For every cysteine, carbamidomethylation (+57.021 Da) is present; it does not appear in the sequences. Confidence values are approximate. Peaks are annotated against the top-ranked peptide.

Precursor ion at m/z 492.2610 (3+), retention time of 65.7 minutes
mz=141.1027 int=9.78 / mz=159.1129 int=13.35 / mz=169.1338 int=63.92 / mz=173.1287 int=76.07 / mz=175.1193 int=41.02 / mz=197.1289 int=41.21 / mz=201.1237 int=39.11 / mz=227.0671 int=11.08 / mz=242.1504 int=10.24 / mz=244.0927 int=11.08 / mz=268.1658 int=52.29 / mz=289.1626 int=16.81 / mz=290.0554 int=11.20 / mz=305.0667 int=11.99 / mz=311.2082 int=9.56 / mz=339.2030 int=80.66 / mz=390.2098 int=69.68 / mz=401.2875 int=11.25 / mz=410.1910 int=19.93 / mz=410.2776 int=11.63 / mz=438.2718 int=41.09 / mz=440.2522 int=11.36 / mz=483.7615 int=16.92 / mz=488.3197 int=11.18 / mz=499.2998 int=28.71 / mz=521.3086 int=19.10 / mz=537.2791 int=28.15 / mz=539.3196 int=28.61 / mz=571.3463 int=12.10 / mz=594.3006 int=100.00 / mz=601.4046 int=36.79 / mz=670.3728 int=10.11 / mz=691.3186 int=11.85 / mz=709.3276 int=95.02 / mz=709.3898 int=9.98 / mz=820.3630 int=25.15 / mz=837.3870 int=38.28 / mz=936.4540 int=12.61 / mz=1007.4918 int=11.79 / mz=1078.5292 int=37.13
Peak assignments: 594.3006 (y5+) | 709.3276 (y6+) | 339.2030 (int PVAA) | 173.1287 (a2+) | 390.2098 (y3+) | 169.1338 (int PV-CO) | 268.1658 (int PVA) | 197.1289 (int PV) | 438.2718 (int PVAAV) | 175.1193 (y1+) | 201.1237 (b2+) | 837.3870 (y7+) | 1078.5292 (y10+) | 539.3196 (b6+) | 537.2791 (y4+) | 820.3630 (y7-NH3+) | 410.1910 (y7-H2O++) | 521.3086 (b6-H2O+) | 289.1626 (y2+) | 936.4540 (y8+) | 691.3186 (y6-H2O+) | 1007.4918 (y9+) | 244.0927 (int QD) | 242.1504 (int VAA)
Likeliest peptide: VTPVAAVQDGFTNR [confident]
Mods: none
Chemical formula: C64H103N19O21
Calculated monoisotopic mass: 1473.7576 Da
Precursor mass error: +2.4 ppm
Cleavages seen: 11 of 13
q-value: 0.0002
Observed mass: 1473.761 Da

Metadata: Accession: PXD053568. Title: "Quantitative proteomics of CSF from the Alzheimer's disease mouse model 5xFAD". The analysed material came from Mus musculus. The study tests how amyloid pathology in the 5xFAD Alzheimer's disease mouse model changes the cerebrospinal fluid proteome, using an improved CSF collection method. CSF from 7-month-old 5xFAD mice and wild-type littermates (n = 5 each) was analysed by label-free LC-MS/MS with both data-dependent and data-independent acquisition. The peptides come from proteins digested with trypsin. MS instrument: Q Exactive HF | fragmentation: HCD.